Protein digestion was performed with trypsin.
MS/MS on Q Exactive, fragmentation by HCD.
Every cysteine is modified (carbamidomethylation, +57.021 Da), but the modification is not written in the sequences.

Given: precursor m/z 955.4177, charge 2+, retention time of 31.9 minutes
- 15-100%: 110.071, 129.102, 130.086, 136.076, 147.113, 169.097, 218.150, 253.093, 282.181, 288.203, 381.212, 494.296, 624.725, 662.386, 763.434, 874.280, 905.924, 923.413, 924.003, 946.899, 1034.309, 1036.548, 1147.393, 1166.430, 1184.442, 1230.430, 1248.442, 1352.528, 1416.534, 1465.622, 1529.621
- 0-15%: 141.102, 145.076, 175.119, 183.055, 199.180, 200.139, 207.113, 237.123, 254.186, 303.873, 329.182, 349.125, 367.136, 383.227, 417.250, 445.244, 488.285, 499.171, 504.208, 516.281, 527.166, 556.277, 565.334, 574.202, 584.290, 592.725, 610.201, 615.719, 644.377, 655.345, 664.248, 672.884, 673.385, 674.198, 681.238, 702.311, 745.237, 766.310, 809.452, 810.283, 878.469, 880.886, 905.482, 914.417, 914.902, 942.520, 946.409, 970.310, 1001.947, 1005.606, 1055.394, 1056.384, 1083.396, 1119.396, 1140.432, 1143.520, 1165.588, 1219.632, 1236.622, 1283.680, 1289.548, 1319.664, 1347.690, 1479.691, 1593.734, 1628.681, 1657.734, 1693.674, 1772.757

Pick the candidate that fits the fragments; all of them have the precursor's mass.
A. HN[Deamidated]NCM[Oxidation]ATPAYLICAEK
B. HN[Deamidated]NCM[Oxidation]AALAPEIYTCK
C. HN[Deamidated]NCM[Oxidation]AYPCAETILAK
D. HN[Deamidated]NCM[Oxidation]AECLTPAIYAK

D, HN[Deamidated]NCM[Oxidation]AECLTPAIYAK. Matched b and y ion counts: 11 for A, 10 for B, 12 for C and 25 for D.

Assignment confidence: 99%
Peaks accounted for: 147.11 = y1; 218.15 = y2; 381.21 = y3; 494.30 = y4; 565.33 = y5; 662.39 = y6; 763.43 = y7; 1036.55 = y9; 1165.59 = y10; 1236.62 = y11; 1657.73 = y14; 1772.76 = y15; 253.09 = b2; 367.14 = b3; 527.17 = b4; 674.20 = b5; 745.24 = b6; 874.28 = b7; 1034.31 = b8; 1147.39 = b9; 574.20 = b9 2+; 1248.44 = b10; 624.73 = b10 2+; 1416.53 = b12; 1529.62 = b13; 129.10 = y1-H2O; 130.09 = y1-NH3; 200.14 = y2-H2O; 1319.66 = y12-CH4SO; 1479.69 = y13-CH4SO; 1593.73 = y14-CH4SO; 349.13 = b3-H2O; 610.20 = b5-CH4SO; 681.24 = b6-CH4SO; 810.28 = b7-CH4SO; 970.31 = b8-CH4SO; 1083.40 = b9-CH4SO; 1184.44 = b10-CH4SO; 1230.43 = b10-H2O; 615.72 = b10-H2O 2+; 664.25 = b11-H2O 2+; 1352.53 = b12-CH4SO; 1465.62 = b13-CH4SO; 1628.68 = b14-CH4SO; 499.17 = a4; 1119.40 = a9; 923.41 = prec-CH4SO 2+; 946.41 = prec-H2O 2+; 946.90 = prec-NH3 2+; 141.10 = PA-CO internal; 169.10 = PA internal; 282.18 = PAI internal; 383.23 = LTPA internal; 445.24 = PAIY internal; 504.21 = ECLT internal; 516.28 = PAIYA internal; 110.07 = Imm-H; 136.08 = Imm-Y